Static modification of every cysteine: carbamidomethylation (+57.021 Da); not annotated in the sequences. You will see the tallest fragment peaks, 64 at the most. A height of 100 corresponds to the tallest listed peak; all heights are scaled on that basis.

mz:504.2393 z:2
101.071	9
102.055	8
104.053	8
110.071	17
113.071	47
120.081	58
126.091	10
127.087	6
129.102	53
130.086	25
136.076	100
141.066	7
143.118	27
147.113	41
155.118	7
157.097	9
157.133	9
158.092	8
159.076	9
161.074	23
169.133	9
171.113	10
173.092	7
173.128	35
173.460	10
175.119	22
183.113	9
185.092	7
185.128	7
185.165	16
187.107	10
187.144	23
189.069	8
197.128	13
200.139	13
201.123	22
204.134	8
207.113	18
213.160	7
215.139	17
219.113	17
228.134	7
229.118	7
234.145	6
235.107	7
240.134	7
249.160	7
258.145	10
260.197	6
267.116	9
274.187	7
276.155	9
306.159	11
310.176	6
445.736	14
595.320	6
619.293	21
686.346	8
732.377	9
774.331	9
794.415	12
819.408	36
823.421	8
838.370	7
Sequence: GMSIEDVEK (confident)
Formula: C41H70N10O17S
Mass error: -0.1 ppm
Matched intensity: 25%
Bond coverage: 5 of 8
Observed mass: 1006.464 Da
Ions assigned: 102.055 immonium E | 104.053 immonium M | 129.102 y1-H2O | 130.086 y1-NH3 | 147.113 y1 | 161.074 a2 | 189.069 b2 | 258.145 y2-H2O | 276.155 y2 | 619.293 y5 | 732.377 y6 | 819.408 y7

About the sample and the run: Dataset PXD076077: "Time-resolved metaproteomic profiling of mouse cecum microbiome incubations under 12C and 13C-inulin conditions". The protein sample was treated with trypsin for digestion. Setup: Orbitrap Fusion, HCD.